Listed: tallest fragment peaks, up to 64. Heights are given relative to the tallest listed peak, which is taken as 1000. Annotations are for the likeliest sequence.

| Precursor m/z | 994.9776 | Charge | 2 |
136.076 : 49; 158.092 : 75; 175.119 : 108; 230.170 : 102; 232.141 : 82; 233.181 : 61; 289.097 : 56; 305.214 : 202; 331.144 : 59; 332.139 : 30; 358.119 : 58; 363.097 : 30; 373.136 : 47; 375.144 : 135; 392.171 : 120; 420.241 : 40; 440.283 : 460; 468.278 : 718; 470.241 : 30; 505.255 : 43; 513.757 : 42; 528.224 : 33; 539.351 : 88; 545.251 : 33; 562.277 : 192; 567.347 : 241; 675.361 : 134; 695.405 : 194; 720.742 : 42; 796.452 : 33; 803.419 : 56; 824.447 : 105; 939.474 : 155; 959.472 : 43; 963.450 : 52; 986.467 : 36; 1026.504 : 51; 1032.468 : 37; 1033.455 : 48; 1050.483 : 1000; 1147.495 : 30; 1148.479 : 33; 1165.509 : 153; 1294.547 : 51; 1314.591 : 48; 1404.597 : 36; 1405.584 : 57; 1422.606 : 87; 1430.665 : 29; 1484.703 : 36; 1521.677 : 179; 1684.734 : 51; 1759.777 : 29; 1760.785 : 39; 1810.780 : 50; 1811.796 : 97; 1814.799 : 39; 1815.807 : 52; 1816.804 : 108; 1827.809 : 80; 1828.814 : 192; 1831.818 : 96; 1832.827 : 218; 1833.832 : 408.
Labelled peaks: 136.08 (immonium Y), 158.09 (y1-NH3), 175.12 (y1), 232.14 (y2), 289.10 (int C[Carbamidomethyl]Q), 305.21 (whole tag), 331.14 (int GIC[Carbamidomethyl]), 363.10 (int DSC[Carbamidomethyl]), 373.14 (int QED), 375.14 (y3-NH3), 392.17 (y3), 440.28 (a1), 468.28 (b1), 505.26 (y4), 539.35 (a2), 545.25 (y5-NH3), 562.28 (y5), 567.35 (b2), 675.36 (y6), 695.41 (b3), 796.45 (a4), 803.42 (y7), 824.45 (b4), 939.47 (b5), 963.45 (y8), 986.47 (prec-NH3++), 1026.50 (b6), 1032.47 (y9-H2O), 1033.46 (y9-NH3), 1050.48 (y9), 1147.50 (y10-H2O), 1148.48 (y10-NH3), 1165.51 (y10), 1294.55 (y11), 1314.59 (b8), 1404.60 (y12-H2O), 1405.58 (y12-NH3), 1422.61 (y12), 1484.70 (b10), 1521.68 (y13)
Sequence: [TMTpro]-YVQEDSC[Carbamidomethyl]QLGIC[Carbamidomethyl]GR
Confidence: very high, 99%
Mods: a TMTpro tag on the N-terminus, carbamidomethylation on C7 and carbamidomethylation on C12; Mass error: -0.5 ppm; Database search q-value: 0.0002; Species: Rattus norvegicus; Neutral mass: 1987.941 Da; Stretches of unproven order: none

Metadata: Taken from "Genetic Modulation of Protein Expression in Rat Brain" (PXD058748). Biological source: Rattus norvegicus. Recorded for this sample: material: whole brain. The peptides come from proteins digested with trypsin. MS instrument: Orbitrap Fusion | fragmentation: HCD.